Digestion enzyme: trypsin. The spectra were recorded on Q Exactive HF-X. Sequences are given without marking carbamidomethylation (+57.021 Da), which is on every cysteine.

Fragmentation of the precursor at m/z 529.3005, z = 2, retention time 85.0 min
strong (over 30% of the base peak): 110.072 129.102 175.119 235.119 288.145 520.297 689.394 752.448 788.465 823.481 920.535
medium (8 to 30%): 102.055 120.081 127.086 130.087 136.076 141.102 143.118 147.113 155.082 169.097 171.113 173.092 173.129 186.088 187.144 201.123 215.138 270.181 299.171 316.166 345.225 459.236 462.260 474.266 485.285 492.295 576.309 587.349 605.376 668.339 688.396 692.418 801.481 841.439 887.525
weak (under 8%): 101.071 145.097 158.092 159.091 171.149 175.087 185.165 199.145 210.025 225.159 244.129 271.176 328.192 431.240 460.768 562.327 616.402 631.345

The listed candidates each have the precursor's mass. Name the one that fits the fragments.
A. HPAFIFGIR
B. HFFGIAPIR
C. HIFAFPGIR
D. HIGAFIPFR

Answer: A
Totals of matched b and y ions: 9 for A, 3 for B, 4 for C and 3 for D.

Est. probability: 99%
Interpreted peaks: Imm-H (110.072), Imm-F (120.081), int(PA-CO) (141.102), int(GI-CO) (143.118), y1-NH3 (158.092), int(PA) (169.097), int(GI) (171.113), y1 (175.119), b2 (235.119), y2-NH3 (271.176), b3-H2O (288.145), int(PAF) (316.166), y3 (345.225), y8++ (460.768), y4 (492.295), parent-H2O++ (520.297), y5 (605.376), y6 (752.448), y7 (823.481), y8 (920.535)